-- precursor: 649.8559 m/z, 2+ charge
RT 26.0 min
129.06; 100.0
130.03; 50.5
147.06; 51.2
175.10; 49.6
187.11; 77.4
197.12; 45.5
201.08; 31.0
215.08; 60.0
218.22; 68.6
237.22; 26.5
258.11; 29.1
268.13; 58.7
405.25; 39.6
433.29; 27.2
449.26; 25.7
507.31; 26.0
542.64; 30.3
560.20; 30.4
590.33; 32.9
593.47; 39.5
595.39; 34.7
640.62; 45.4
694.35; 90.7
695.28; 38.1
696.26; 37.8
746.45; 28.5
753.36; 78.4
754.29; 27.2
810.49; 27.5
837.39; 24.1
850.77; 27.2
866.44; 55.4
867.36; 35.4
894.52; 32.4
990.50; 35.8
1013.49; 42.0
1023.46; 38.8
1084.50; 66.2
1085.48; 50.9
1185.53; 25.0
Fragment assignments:
mz,ion
147.06,y1
218.22,y2
590.33,y5
753.36,y6
866.44,y7
1013.49,y8
507.31,y8^2
1084.50,y9
1185.53,y10
593.47,y10^2
215.08,b2
433.29,b4
837.39,b7
129.06,y1-H2O
197.12,b2-H2O
268.13,b3-H2O
187.11,a2
258.11,a3
405.25,a4
640.62,parent-H2O^2
754.29,y6 isotope
867.36,y7 isotope
1085.48,y9 isotope
Putative peptide: ITAFIYKEDAK (99%)
Elemental formula: C61H95N13O18
Error: +4.2 ppm
Intensity explained: 63%
Cleavages seen: 9 of 10
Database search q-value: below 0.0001
Observed mass: 1297.697 Da

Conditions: Digestion was done with trypsin. The instrument was Orbitrap Fusion, and the fragmentation method was HCD. Low-resolution MS/MS; allow 0.5 m/z on fragment masses.